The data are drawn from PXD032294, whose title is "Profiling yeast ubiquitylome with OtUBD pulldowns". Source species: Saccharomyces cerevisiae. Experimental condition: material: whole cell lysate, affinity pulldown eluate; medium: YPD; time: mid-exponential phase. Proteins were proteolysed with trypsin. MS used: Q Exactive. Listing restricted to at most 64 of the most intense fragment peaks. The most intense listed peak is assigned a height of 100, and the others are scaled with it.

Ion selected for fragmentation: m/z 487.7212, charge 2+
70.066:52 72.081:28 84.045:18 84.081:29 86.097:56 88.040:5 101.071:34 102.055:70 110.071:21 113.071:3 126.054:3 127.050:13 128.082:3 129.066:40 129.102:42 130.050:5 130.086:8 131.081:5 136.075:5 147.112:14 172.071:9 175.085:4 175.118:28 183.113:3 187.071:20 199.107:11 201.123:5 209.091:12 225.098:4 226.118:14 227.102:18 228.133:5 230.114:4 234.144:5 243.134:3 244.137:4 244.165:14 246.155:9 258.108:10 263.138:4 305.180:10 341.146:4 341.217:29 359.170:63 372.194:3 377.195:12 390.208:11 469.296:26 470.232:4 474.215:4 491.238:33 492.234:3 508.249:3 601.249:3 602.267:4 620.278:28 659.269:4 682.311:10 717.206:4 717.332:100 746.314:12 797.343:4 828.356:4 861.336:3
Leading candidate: AGEPENMAR (0.99)
Mods: none
Matched intensity: 57%
Bond coverage: 7 of 8
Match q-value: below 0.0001
Source protein: Transcriptional regulator MET31 (MET31, Q03081)
Protein's organism: Saccharomyces cerevisiae
Precursor neutral mass: 973.428 Da
Peak labels:
m/z 70.07: Imm-P
m/z 84.05: Imm-E-H2O
m/z 101.07: a2
m/z 102.06: Imm-E
m/z 129.07: b2
m/z 175.12: y1
m/z 187.07: int. GE
m/z 199.11: int. EP-CO
m/z 209.09: int. EP-H2O
m/z 227.10: int. EP
m/z 230.11: a3
m/z 246.16: y2
m/z 258.11: b3
m/z 341.15: int. PEN
m/z 359.17: y6++
m/z 377.20: y3
m/z 474.22: y4-NH3
m/z 491.24: y4
m/z 602.27: y5-H2O
m/z 620.28: y5
m/z 717.33: y6
m/z 828.36: y7-H2O